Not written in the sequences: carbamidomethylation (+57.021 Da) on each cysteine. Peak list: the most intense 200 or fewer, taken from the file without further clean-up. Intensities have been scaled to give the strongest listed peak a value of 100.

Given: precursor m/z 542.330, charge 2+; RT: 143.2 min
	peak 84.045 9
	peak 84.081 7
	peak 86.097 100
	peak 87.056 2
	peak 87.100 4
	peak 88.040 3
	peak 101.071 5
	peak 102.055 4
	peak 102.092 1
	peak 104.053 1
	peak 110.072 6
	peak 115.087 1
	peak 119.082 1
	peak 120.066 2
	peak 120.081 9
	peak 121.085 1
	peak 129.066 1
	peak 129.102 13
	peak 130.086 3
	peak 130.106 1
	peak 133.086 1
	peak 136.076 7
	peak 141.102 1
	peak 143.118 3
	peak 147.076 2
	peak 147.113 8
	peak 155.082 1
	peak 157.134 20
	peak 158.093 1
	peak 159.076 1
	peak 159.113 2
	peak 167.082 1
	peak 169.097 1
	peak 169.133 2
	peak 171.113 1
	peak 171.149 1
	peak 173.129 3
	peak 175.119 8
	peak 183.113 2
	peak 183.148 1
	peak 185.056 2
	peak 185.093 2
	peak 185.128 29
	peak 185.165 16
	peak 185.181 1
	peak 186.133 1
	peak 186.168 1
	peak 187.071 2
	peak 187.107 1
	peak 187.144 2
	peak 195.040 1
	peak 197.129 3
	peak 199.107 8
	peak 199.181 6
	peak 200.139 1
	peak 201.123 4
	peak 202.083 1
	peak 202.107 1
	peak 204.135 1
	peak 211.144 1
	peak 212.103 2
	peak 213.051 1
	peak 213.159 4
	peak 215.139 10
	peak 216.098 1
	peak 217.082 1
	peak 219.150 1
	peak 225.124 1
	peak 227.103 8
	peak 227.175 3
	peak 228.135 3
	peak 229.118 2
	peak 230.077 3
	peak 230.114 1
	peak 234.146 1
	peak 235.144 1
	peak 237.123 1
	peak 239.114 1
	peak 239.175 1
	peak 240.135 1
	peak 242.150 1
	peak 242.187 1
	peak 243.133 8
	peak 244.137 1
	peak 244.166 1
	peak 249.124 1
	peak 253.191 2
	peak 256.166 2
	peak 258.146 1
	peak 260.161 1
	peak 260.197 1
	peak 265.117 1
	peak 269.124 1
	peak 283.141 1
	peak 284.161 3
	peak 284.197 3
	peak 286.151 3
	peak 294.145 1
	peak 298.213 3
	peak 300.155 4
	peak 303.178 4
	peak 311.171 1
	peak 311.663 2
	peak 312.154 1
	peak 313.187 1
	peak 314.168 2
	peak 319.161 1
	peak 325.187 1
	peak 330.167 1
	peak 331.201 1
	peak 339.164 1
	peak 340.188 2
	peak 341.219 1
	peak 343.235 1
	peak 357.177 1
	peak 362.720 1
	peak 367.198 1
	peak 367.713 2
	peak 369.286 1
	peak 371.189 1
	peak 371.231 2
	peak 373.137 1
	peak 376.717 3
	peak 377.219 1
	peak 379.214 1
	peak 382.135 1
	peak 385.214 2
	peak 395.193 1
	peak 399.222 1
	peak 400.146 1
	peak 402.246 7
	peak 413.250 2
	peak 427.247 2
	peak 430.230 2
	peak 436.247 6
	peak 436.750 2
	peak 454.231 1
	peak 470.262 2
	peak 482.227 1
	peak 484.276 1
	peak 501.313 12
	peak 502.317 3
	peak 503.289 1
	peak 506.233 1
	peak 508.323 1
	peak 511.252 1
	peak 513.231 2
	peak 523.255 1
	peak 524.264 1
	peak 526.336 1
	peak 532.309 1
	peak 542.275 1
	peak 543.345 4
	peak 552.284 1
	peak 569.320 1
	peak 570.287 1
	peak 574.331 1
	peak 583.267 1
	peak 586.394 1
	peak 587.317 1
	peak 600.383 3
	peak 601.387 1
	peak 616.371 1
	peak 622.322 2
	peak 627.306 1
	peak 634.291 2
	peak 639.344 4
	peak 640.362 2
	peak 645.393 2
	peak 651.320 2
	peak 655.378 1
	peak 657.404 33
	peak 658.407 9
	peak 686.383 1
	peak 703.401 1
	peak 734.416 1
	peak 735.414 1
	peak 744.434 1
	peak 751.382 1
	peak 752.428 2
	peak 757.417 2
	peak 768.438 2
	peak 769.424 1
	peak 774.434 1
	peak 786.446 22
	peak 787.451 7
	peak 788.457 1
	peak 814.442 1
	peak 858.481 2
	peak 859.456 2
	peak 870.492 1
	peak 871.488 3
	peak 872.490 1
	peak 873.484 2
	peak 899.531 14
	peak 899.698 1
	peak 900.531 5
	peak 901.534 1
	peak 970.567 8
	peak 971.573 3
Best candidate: IALEGVVVQR (near certain, 99%)
Bonds covered: 9 of 9 | Protein's organism: Danio rerio | Measured neutral mass: 1082.645 Da
Explained peaks:
84.05: imm. E-H2O
86.10: imm. L/I
87.10: imm. L/I iso1
101.07: imm. Q
102.06: imm. E
157.13: a2
158.09: y1-NH3
159.08: internal-EG-CO
175.12: y1
185.13: b2
186.13: b2 iso1
187.07: internal-EG
200.14: internal-VQ-CO
215.14: internal-LE-CO
225.12: internal-LE-H2O
228.14: internal-VQ
243.13: internal-LE
244.14: internal-LE iso1
256.17: internal-GVV
286.15: y2-NH3
298.21: b3
300.16: internal-LEG
303.18: y2
399.22: internal-LEGV
402.25: y3
484.28: b5
501.31: y4
502.32: y4 iso1
600.38: y5
601.39: y5 iso1
657.40: y6
658.41: y6 iso1
768.44: y7-H2O
769.42: y7-NH3
786.45: y7
787.45: y7 iso1
788.46: y7 iso2
899.53: y8
900.53: y8 iso1
901.53: y8 iso2
970.57: y9
971.57: y9 iso1

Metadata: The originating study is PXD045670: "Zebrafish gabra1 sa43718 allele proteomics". Sample source (organism): Danio rerio. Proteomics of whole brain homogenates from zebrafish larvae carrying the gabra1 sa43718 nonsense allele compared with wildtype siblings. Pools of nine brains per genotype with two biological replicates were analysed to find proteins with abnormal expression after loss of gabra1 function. Digestion of the proteins employed trypsin. Instrument: Q Exactive.